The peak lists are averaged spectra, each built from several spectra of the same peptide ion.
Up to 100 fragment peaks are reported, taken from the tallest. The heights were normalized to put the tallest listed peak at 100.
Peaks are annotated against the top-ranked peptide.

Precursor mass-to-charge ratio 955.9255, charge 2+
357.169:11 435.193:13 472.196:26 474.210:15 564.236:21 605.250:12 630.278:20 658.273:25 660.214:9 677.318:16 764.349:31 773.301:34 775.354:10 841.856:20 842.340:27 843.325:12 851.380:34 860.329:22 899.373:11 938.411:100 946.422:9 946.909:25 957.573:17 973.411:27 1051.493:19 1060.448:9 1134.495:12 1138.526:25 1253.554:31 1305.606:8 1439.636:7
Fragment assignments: 435.193 is y3, 564.236 is y4, 677.318 is y5, 764.349 is y6, 851.380 is y7, 938.411 is y8, 1051.493 is y9, 1138.526 is y10, 1253.554 is y11, 1439.636 is y12, 841.856 is y14++, 899.373 is y15++, 357.169 is b3, 472.196 is b4, 658.273 is b5, 773.301 is b6, 860.329 is b7, 973.411 is b8, 1060.448 is b9, 630.278 is a5, 946.909 is prec-H2O++
Rank 1: IDQDWDSISSSLEEMR, confident
Modified residues: none; Theoretical neutral mass: 1909.8364 Da; Share of listed intensity explained: 80%; Bond coverage: 13 of 15

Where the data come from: The sample comes from Zea mays. Fragmentation = CID.